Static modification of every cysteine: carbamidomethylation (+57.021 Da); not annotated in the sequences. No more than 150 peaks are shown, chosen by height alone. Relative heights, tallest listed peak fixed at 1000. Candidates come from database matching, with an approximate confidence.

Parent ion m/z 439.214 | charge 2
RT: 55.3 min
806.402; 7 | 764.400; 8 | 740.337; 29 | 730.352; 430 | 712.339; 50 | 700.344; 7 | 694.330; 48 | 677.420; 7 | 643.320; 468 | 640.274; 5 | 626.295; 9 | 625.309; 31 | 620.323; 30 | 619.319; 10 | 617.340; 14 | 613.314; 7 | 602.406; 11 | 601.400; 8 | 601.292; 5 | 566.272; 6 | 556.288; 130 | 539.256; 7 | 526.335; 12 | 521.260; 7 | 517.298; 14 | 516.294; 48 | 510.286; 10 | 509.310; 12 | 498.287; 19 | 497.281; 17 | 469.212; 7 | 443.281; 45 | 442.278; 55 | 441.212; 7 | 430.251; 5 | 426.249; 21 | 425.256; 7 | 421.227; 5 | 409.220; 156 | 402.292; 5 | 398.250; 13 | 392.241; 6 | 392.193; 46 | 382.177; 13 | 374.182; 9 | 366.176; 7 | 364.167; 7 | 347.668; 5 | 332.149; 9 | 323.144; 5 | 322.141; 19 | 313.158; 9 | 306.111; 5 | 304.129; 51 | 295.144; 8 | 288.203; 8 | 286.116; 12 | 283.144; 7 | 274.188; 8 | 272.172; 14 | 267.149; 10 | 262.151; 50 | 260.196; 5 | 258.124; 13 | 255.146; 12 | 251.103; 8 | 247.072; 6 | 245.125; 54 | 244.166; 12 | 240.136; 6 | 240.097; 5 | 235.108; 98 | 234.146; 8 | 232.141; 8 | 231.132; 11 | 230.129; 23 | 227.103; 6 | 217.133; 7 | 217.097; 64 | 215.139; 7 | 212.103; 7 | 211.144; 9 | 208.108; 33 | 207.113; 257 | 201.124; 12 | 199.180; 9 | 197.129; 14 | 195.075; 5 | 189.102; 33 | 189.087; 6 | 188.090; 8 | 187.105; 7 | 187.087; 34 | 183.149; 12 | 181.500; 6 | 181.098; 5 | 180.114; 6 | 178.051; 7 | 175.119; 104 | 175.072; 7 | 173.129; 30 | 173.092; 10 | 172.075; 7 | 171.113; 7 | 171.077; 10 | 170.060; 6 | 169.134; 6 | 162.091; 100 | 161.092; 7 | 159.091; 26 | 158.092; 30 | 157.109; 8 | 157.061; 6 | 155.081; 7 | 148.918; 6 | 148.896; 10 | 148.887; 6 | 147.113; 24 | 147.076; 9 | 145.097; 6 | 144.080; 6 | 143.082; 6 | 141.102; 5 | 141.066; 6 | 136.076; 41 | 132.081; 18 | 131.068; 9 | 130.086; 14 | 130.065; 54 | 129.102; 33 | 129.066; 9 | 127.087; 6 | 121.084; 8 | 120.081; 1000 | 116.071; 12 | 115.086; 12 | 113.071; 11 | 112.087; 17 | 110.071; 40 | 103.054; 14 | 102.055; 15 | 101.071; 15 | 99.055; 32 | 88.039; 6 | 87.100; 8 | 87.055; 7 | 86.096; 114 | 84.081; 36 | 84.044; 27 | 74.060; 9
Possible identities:
1. FSSFFSR - very high, 99%
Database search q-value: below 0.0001; Observed mass: 876.413 Da
Ions assigned: 120.081 [F immonium], 643.320 [y(5)], 730.352 [y(6)], 207.113 [a(2)], 409.220 [y(3)], 556.288 [y(4)], 175.119 [y(1)], 235.108 [b(2)], 217.097 [b(2)-H2O], 245.125 [y(2)-NH3], 304.129 [b(3)-H2O], 262.151 [y(2)], 712.339 [y(6)-H2O], 392.193 [y(3)-NH3], 625.309 [y(5)-H2O], 158.092 [y(1)-NH3], 322.141 [b(3)], 112.087 [R-NH3 immonium], 382.177 [internal SFF], 267.149 [internal FF-CO], 147.076 [internal SS-CO], 626.295 [y(5)-NH3], 313.158 [y(5)-H2O++], 157.109 [y(1)-H2O], 295.144 [internal FF], 121.084 [F immonium 13C], 175.072 [internal SS], 364.167 [internal SFF-H2O], 469.212 [b(4)], 441.212 [a(4)], 157.061 [internal SS-H2O], 323.144 [b(3) 13C]

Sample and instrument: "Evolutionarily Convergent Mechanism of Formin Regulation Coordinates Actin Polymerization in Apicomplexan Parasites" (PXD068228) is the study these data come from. Derived from Toxoplasma gondii ME49. Protein cleavage by trypsin. Data were collected on Orbitrap Eclipse.